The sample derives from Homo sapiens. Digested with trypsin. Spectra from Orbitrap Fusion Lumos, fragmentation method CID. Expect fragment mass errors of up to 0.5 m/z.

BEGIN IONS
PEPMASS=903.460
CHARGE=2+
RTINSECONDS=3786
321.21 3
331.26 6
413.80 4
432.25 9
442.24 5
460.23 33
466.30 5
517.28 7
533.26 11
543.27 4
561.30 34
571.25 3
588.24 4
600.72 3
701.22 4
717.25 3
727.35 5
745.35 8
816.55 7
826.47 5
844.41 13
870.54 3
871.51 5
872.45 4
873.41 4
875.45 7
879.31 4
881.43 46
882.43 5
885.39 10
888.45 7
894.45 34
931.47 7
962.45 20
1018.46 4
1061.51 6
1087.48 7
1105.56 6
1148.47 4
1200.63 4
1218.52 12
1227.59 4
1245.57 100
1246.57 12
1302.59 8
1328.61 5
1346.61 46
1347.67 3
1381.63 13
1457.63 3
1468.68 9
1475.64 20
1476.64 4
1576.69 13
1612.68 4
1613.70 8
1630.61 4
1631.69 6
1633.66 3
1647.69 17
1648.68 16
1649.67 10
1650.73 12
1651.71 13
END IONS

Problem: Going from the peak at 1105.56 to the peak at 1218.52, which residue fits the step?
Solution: With a residue mass of 113.08, leucine or isoleucine (L/I) matches the gap of 112.96.

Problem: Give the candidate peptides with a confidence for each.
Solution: [+229.1629]-TETPSVSSSLYSYR
Estimated confidence: almost certain
Other possibilities: none

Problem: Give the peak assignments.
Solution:
| m/z | ion |
|---|---|
| 588.24 | y4 |
| 701.22 | y5 |
| 875.45 | y7 |
| 962.45 | y8 |
| 1061.51 | y9 |
| 1148.47 | y10 |
| 1245.57 | y11 |
| 1346.61 | y12 |
| 1475.64 | y13 |
| 331.26 | b1 |
| 460.23 | b2 |
| 561.30 | b3 |
| 745.35 | b5 |
| 844.41 | b6 |
| 931.47 | b7 |
| 1018.46 | b8 |
| 1105.56 | b9 |
| 1218.52 | b10 |
| 1381.63 | b11 |
| 1468.68 | b12 |
| 1631.69 | b13 |
| 321.21 | y2-NH3 |
| 571.25 | y4-NH3 |
| 1227.59 | y11-H2O |
| 1328.61 | y12-H2O |
| 1457.63 | y13-H2O |
| 442.24 | b2-H2O |
| 543.27 | b3-H2O |
| 727.35 | b5-H2O |
| 826.47 | b6-H2O |
| 1087.48 | b9-H2O |
| 1200.63 | b10-H2O |
| 1613.70 | b13-H2O |
| 432.25 | a2 |
| 533.26 | a3 |
| 894.45 | precursor-H2O(2+) |
| 1246.57 | y11 iso1 |
| 1347.67 | y12 iso1 |
| 1476.64 | y13 iso1 |